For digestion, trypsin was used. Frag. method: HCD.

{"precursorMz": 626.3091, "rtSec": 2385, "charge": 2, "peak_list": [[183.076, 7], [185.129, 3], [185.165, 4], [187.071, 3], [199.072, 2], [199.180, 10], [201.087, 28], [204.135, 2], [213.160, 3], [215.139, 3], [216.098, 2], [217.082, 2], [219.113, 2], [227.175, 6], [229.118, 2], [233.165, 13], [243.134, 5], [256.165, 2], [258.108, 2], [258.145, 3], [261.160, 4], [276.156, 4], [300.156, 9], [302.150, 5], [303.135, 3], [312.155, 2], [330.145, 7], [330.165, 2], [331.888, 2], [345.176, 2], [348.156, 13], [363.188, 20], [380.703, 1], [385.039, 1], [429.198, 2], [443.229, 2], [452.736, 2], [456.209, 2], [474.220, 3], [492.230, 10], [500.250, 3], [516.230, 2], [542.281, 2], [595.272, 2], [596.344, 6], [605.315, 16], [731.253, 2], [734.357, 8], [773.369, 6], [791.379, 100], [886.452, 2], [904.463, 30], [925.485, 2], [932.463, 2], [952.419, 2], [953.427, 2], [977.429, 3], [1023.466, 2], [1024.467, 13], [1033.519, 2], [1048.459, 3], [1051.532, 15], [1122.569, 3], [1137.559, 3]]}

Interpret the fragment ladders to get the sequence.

The precursor appears at m/z 626.3091 with charge 2+; its neutral mass is 1250.604 Da.

y series, C-terminal residue first, counted from water plus a proton (19.018):
y2 276.156: +257.138 = maybe E + K, or R + T; order not shown
y3 363.188: +87.032 = S
y4 492.230: +129.042 = E
y5 605.315: +113.085 = L/I
y6 734.357: +129.042 = E
y7 791.379: +57.022 = G
y8 904.463: +113.084 = L/I
y9 1051.532: +147.069 = F
y10 1122.569: +71.037 = A
Step from the last y ion to MH+: 129.04 = E

b series read N-terminus first; origin at a proton (1.007):
b2 201.087: +200.080 = maybe A + E, or C + P; order not shown
b3 348.156: +147.069 = F

These steps get as far as EAFLGELES{257.138}, leaving the gaps open. I and L are not distinguished.

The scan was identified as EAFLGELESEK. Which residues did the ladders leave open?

EK weighs 257.138, for the gap of 257.138.
Calculated mass 1250.603 Da; observed 1250.604 Da.

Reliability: near certain
Peak identities: 276.16 y2 +EK, 363.19 y3 +S, 492.23 y4 +E, 605.32 y5 +L, 734.36 y6 +E, 791.38 y7 +G, 904.46 y8 +L, 452.74 y8^2, 1051.53 y9 +F, 1122.57 y10 +A, 201.09 b2 +EA, 348.16 b3 +F, 258.15 y2-H2O, 345.18 y3-H2O, 474.22 y4-H2O, 773.37 y7-H2O, 886.45 y8-H2O, 1033.52 y9-H2O, 183.08 b2-H2O, 330.15 b3-H2O, 443.23 b4-H2O, 500.25 b5-H2O, 187.07 int(GE), 199.07 int(ES-H2O), 215.14 int(EL-CO), 217.08 int(ES), 219.11 int(AF), 233.17 int(FL-CO), 243.13 int(EL), 261.16 int(FL), 300.16 int(LGE), 312.16 int(LES-H2O), 330.17 int(LES), 429.20 int(GELE)